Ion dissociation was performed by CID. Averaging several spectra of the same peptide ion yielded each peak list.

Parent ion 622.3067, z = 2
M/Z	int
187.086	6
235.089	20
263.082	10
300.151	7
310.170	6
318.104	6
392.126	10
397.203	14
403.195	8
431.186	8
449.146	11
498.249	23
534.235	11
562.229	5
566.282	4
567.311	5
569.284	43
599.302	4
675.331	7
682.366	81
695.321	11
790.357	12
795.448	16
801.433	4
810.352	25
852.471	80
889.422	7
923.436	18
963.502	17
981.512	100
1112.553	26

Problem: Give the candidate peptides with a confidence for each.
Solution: MMEGIIATSYK
Confidence: 99%
Not ruled out: none close

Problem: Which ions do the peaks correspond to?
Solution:
981.512  y9
682.366  y6
852.471  y8
569.284  y5
1112.553  y10
498.249  y4
235.089  a2
963.502  y9-H2O
795.448  y7
397.203  y3
449.146  b4
534.235  a5
263.082  b2
392.126  b3
431.186  MEGI internal
300.151  EGI internal
318.104  MEG internal
310.170  y2
562.229  b5

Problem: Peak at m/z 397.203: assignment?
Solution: That peak, m/z 397.203, is y3: the last 3 residues (SYK), charge 1+.

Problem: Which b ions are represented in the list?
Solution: b2, b3, b4 and b5.

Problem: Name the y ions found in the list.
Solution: y2, y3, y4, y5, y6, y7, y8, y9 and y10.